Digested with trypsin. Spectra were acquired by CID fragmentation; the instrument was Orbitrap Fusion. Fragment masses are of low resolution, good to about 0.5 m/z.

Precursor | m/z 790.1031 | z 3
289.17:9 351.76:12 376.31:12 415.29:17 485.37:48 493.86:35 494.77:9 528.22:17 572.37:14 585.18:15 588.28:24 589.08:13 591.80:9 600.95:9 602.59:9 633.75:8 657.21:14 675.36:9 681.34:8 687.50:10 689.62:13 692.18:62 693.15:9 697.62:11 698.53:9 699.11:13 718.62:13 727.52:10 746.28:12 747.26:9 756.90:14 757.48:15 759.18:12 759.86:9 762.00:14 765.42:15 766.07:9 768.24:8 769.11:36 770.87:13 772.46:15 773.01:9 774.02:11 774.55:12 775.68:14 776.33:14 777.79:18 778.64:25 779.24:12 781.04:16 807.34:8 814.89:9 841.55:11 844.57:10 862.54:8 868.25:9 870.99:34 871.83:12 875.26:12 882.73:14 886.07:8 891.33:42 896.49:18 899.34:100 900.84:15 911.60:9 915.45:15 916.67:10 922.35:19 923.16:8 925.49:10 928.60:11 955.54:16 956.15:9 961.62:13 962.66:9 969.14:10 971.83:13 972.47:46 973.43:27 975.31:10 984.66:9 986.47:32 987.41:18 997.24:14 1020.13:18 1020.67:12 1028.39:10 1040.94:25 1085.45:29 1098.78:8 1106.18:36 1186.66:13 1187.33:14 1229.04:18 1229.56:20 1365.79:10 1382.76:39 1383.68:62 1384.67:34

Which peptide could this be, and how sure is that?
1. NSGAELGK(tmt)PVTIGNNVWIGGR	high

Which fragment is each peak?
289.17: y3, 493.86: b8(2+), 588.28: y5, 591.80: b10(2+), 687.50: y6, 692.18: y13(2+), 699.11: b12(2+), 727.52: b13(2+), 841.55: b15(2+), 870.99: y14(2+), 891.33: b16(2+), 899.34: y15(2+), 915.45: y8, 972.47: y9, 973.43: y9 M+1, 986.47: b8, 987.41: b8 M+1, 1020.13: y17(2+), 1186.66: y11, 1382.76: y13

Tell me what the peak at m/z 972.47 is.
The peak at m/z 972.47 belongs to y9, i.e. the last 9 residues (GNNVWIGGR), charge 1+.

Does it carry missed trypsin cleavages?
There are none.

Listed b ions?
b8, b10, b12, b13, b15 and b16.

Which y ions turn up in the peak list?
y3, y5, y6, y8, y9, y11, y13, y14, y15 and y17.